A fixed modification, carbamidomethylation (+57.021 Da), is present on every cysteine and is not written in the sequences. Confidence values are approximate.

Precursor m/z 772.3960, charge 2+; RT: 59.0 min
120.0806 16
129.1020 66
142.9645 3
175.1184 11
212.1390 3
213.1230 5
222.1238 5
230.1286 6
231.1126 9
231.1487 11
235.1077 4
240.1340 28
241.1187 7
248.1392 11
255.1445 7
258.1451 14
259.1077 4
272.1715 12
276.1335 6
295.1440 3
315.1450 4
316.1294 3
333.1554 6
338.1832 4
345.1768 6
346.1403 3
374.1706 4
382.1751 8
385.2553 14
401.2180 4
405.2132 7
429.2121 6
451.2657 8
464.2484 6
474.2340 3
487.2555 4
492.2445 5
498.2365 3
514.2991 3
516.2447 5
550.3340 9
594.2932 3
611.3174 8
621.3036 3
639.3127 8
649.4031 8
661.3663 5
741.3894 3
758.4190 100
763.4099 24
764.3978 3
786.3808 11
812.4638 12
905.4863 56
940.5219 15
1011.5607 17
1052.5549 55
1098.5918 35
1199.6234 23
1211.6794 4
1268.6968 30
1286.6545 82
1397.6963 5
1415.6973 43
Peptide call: KESFFFPFELPR (prob. 0.99)
Modifications: none
Molecular formula: C77H106N16O18
Theoretical neutral mass: 1542.7871 Da
Mass error: -6.2 ppm
Explained intensity: 62%
Bonds covered: 11 of 11
Neutral mass: 1542.777 Da
Order not shown by the fragments: none
Annotated peaks: 120.0806 is F immonium, 175.1184 is y1, 235.1077 is internal SF, 240.1340 is b2-H2O, 241.1187 is b2-NH3, 255.1445 is y2-NH3, 258.1451 is b2, 272.1715 is y2, 295.1440 is internal FF, 345.1768 is b3, 374.1706 is internal PFE, 382.1751 is internal SFF, 385.2553 is y3, 464.2484 is a4, 474.2340 is b4-H2O, 487.2555 is internal PFEL, 492.2445 is b4, 514.2991 is y4, 611.3174 is a5, 621.3036 is b5-H2O, 639.3127 is b5, 661.3663 is y5, 741.3894 is y6-NH3, 758.4190 is y6, 786.3808 is b6, 905.4863 is y7, 1052.5549 is y8, 1199.6234 is y9, 1286.6545 is y10, 1397.6963 is y11-H2O, 1415.6973 is y11
Probably mixed in: QFGLSAQYVVLYR (2+, m/z 772.42): 276.1335 is b2, 333.1554 is b3, 338.1832 is y2, 451.2657 is y3, 550.3340 is y4, 649.4031 is y5, 812.4638 is y6, 940.5219 is y7, 1011.5607 is y8, 1098.5918 is y9, 1211.6794 is y10, 1268.6968 is y11

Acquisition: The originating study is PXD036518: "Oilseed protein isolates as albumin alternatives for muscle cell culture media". The sample: organism: Glycine max; material: soybean protein isolate; extract: alkaline extraction, acid precipitation, soluble at pH 7.2, ultrafiltration 3 kDa. For digestion, trypsin was used. Tandem mass spectra were obtained on Orbitrap Exploris 480 by means of HCD fragmentation.